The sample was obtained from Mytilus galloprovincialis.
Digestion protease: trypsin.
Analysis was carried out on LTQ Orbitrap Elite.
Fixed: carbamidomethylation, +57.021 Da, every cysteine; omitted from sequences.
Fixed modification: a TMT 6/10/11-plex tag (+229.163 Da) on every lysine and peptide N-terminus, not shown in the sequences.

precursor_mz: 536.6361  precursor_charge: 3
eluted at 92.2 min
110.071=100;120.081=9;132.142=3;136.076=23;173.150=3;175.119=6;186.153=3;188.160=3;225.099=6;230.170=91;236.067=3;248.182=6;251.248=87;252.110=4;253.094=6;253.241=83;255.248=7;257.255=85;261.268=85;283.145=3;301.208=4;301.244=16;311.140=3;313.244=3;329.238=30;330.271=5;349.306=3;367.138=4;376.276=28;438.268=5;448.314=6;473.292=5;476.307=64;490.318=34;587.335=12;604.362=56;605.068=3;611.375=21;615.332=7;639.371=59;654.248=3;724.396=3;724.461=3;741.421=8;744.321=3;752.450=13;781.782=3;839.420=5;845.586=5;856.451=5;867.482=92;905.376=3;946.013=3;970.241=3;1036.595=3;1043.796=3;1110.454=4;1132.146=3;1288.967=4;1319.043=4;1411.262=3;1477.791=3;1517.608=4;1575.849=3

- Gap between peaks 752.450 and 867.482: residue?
  Measured gap 115.032 versus residue mass 115.027: a match to aspartate (D).

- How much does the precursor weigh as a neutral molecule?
  A neutral mass of 1606.886 Da follows from (m/z − 1.00728) × 3.

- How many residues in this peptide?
  It has 9 residues.

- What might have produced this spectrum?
  VFYIDHNNK
Conf.: 0.99
Alternatives: none

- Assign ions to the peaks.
  - 376.276: y1
- 490.318: y2
- 604.362: y3
- 741.421: y4
- 856.451: y5
- 329.238: b1
- 476.307: b2
- 639.371: b3
- 752.450: b4
- 867.482: b5
- 473.292: y2-NH3
- 587.335: y3-NH3
- 724.396: y4-NH3
- 839.420: y5-NH3
- 301.244: a1
- 448.314: a2
- 611.375: a3
- 724.461: a4
- 225.099: internal-DH-CO
- 252.110: internal-HN
- 253.094: internal-DH
- 283.145: internal-FY-CO
- 311.140: internal-FY
- 367.138: internal-DHN
- 110.071: Imm-H
- 120.081: Imm-F
- 136.076: Imm-Y
- 230.170: cleaved tag